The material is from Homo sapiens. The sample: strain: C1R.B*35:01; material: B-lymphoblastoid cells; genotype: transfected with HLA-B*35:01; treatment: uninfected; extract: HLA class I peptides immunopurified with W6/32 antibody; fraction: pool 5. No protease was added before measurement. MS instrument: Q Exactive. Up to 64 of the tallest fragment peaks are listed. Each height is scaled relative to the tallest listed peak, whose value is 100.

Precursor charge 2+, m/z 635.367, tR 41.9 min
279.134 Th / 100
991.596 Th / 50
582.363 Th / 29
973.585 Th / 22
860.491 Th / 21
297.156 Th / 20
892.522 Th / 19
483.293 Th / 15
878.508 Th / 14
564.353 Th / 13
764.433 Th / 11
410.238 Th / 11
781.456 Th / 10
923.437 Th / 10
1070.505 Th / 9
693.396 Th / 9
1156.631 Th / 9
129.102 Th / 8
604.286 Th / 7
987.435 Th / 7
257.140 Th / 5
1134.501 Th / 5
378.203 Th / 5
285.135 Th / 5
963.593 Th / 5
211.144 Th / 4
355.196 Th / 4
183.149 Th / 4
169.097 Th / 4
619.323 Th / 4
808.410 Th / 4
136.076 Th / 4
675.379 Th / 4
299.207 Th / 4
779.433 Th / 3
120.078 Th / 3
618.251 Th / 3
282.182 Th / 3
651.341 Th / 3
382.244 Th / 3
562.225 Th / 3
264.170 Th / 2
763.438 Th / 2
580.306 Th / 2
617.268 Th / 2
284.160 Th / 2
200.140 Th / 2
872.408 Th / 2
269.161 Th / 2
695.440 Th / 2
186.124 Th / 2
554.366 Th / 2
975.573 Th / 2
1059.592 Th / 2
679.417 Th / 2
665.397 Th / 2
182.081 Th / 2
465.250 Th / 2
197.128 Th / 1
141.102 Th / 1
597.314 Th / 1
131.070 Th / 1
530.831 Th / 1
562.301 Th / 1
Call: IPAQPSVAKVPY
Assignment confidence: almost certain
Competing matches: none
Mods: none | Elemental formula: C60H96N14O16 | Calculated monoisotopic mass: 1268.7129 Da | Share of listed intensity explained: 72% | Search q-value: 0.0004 | Source protein: Protein PRRC2C (PRRC2C, Q9Y520) | Taxon: Homo sapiens | Observed mass: 1268.719 Da
Peak annotations:
mz,ion
182.081,y1+
279.134,y2+
378.203,y3+
763.438,y7+
860.491,y8+
1059.592,y10+
1156.631,y11+
211.144,b2+
282.182,b3+
410.238,b4+
693.396,b7+
764.433,b8+
892.522,b9+
991.596,b10+
264.170,b3-H2O+
675.379,b7-H2O+
973.585,b10-H2O+
183.149,a2+
382.244,a4+
665.397,a7+
141.102,PA-CO internal
169.097,PA internal
197.128,VP internal
200.140,AK internal
284.160,PSV internal
297.156,PAQ internal
299.207,VAK internal
355.196,PSVA internal
483.293,PSVAK internal
580.306,PAQPSV internal
582.363,PSVAKV internal
136.076,imm(Y)
Probably co-isolated: HFDQM(ox)FQRF, charge 2, m/z 636.29; its peaks: b2+ 285.135, y4+ 597.314, y6+ 872.408, y7+ 987.435, y8+ 1134.501